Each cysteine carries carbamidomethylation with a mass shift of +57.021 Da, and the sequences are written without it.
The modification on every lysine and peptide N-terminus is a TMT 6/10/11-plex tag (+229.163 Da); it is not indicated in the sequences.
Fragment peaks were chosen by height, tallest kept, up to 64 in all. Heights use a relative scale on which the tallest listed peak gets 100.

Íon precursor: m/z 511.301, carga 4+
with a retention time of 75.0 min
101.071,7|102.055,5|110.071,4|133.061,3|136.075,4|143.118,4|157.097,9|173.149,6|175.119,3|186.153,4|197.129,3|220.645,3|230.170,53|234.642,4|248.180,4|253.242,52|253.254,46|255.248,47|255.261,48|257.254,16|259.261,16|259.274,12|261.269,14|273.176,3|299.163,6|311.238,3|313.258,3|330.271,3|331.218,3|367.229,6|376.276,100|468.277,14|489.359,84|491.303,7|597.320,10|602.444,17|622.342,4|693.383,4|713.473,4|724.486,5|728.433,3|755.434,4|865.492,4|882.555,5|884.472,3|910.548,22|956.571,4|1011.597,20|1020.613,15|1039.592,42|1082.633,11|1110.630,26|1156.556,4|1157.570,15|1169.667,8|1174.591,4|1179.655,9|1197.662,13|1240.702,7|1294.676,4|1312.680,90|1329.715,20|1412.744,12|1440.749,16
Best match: HKGEEASDQLLK
How sure: very high
Mods: only the fixed ones | Formula: C81[13C]12H155N20[15N]3O27 | Monoisotopic mass: 2041.1776 Da | Matched intensity: 56% | Bonds covered: 10 of 11 | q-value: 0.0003 | Organism: Mytilus galloprovincialis | Measured neutral mass: 2041.175 Da | Order taken from the database: G3-E4
Fragment ions:
101.071,7 = immonium Q|102.055,5 = immonium E|110.071,4 = immonium H|133.061,3 = ?|136.075,4 = ?|143.118,4 = ?|157.097,9 = ?|173.149,6 = ?|175.119,3 = ?|186.153,4 = ?|197.129,3 = ?|220.645,3 = ?|230.170,53 = whole tag|234.642,4 = ?|248.180,4 = ?|253.242,52 = ?|253.254,46 = ?|255.248,47 = ?|255.261,48 = ?|257.254,16 = ?|259.261,16 = ?|259.274,12 = ?|261.269,14 = ?|273.176,3 = ?|299.163,6 = ?|311.238,3 = ?|313.258,3 = ?|330.271,3 = ?|331.218,3 = ?|367.229,6 = b1|376.276,100 = y1|468.277,14 = ?|489.359,84 = y2|491.303,7 = ?|597.320,10 = ?|602.444,17 = y3|622.342,4 = y9-18^2+|693.383,4 = ?|713.473,4 = y4-17|724.486,5 = b2|728.433,3 = ?|755.434,4 = ?|865.492,4 = ?|882.555,5 = a4|884.472,3 = ?|910.548,22 = b4|956.571,4 = ?|1011.597,20 = a5|1020.613,15 = ?|1039.592,42 = b5|1082.633,11 = a6|1110.630,26 = b6|1156.556,4 = ?|1157.570,15 = ?|1169.667,8 = a7|1174.591,4 = ?|1179.655,9 = b7-18|1197.662,13 = b7|1240.702,7 = ?|1294.676,4 = b8-18|1312.680,90 = b8|1329.715,20 = ?|1412.744,12 = a9|1440.749,16 = b9

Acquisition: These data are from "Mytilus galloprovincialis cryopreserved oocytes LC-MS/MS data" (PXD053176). The analysed material came from Mytilus galloprovincialis. Sample details: material: oocytes; multiplexed conditions: seawater control, DMSO 1.5 M, ethylene glycol 1.5 M, each cryoprotectant with flash freezing or monitored slow freezing; fraction: 3. The enzyme used for digestion was trypsin. Spectrometer: LTQ Orbitrap Elite.